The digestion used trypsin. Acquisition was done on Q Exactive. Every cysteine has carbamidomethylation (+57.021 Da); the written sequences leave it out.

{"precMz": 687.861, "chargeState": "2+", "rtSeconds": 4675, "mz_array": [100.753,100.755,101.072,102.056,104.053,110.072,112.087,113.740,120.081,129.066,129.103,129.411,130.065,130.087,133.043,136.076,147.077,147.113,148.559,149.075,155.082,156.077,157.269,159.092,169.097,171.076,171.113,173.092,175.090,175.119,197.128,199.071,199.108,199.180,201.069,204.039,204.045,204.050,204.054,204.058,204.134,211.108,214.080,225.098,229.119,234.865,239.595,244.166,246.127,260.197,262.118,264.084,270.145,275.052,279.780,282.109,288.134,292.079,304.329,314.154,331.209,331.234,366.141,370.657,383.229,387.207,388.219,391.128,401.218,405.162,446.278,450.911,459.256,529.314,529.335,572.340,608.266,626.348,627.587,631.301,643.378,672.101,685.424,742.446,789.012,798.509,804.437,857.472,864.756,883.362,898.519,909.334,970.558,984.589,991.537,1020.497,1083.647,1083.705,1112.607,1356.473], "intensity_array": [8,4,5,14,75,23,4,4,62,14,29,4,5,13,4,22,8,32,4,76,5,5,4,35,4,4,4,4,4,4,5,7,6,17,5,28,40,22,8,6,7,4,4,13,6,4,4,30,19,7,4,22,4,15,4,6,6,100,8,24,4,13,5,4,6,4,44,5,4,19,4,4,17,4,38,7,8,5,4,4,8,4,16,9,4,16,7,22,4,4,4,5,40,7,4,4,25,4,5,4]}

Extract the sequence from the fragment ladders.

Charge 2+ and m/z 687.861 put the neutral mass of the precursor at 1373.707 Da.

In the y series, reading runs from the C-terminus and begins at water plus a proton (19.018):
y1 147.113: +128.095 = K
y2 260.197: +113.084 = L/I
y3 331.234: +71.037 = A
y5 529.335: +198.101 = a gap that could be P + T
y6 643.378: +114.043 = N
y7 742.446: +99.068 = V
y8 857.472: +115.026 = D
y9 970.558: +113.086 = L/I
y10 1083.647: +113.089 = L/I
Remaining mass between the last y ion and MH+: 291.07 = a gap that could be C(+57.02) + M

b series, N-terminal end first, starting from the mass of a proton (1.007):
b2 292.079: +291.072 = a gap that could be C(+57.02) + M
b3 405.162: +113.083 = L/I

Reading, N- to C-terminus: [gap 291.072]LLDVN[gap 198.101]ALK (unresolved stretches are given as masses). Each L may be isoleucine.

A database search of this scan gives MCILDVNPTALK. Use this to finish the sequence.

291.072 = MC(cam) (calculated 291.071)
198.101 = PT (calculated 198.100)
Total: 1373.705 Da calculated, 1373.707 Da from the precursor.

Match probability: 99%
Ion assignments:
mz,ion
147.113,y1+
260.197,y2+
331.234,y3+
529.335,y5+
643.378,y6+
742.446,y7+
857.472,y8+
970.558,y9+
1083.647,y10+
292.079,b2+
405.162,b3+
129.103,y1-H2O+
130.087,y1-NH3+
626.348,y6-NH3+
264.084,a2+
270.145,internal PTA
383.229,internal PTAL
387.207,internal CIL
104.053,M immonium
133.043,C(cam) immonium